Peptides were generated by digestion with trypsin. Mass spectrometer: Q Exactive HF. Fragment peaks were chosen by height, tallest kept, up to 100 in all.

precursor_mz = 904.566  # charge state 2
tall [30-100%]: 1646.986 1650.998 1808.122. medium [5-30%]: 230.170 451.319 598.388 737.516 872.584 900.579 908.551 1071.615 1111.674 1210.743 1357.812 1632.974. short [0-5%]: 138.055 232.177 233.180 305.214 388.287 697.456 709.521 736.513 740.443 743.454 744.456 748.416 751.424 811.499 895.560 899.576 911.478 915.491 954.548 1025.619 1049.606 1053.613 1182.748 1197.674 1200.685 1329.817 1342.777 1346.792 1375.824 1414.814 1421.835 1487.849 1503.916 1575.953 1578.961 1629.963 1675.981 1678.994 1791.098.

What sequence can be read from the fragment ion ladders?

The neutral mass calculated from the precursor m/z 904.566 and charge 2+ is 1807.117 Da.

y ladder (C-terminus first), start = water + proton (19.018):
y1 451.319: +432.301 = K(+304.21)
y2 598.388: +147.069 = F
y3 697.456: +99.068 = V
y4 811.499: +114.043 = N
y5 908.551: +97.052 = P
y6 1071.615: +163.064 = Y
Going from the last y ion to the whole peptide (MH+): 736.51 = K(+304.21) with the terminal +304.21

Beginning at a proton (1.007), read the b ions from the N-terminus:
b1 737.516: +736.509 = K(+304.21) with the terminal +304.21
b2 900.579: +163.063 = Y
b4 1111.674: +211.095 = a gap consistent with N + P
b5 1210.743: +99.069 = V
b6 1357.812: +147.069 = F
Going from the last b ion to the whole peptide (MH+ minus water): 432.30 = K(+304.21)

The spectrum is assigned to (+304.21)-K(+304.21)YPNVFK(+304.21), calculated mass 1807.118 Da.

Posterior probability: 0.99
Labelled peaks:
mz,ion
305.21,cleaved tag
451.32,y1+
598.39,y2+
697.46,y3+
709.52,a1+
737.52,b1+
811.50,y4+
872.58,a2+
895.56,precursor-H2O++
900.58,b2+
908.55,y5+
1071.62,y6+
1111.67,b4+
1182.75,a5+
1210.74,b5+
1329.82,a6+
1357.81,b6+
1808.12,precursor+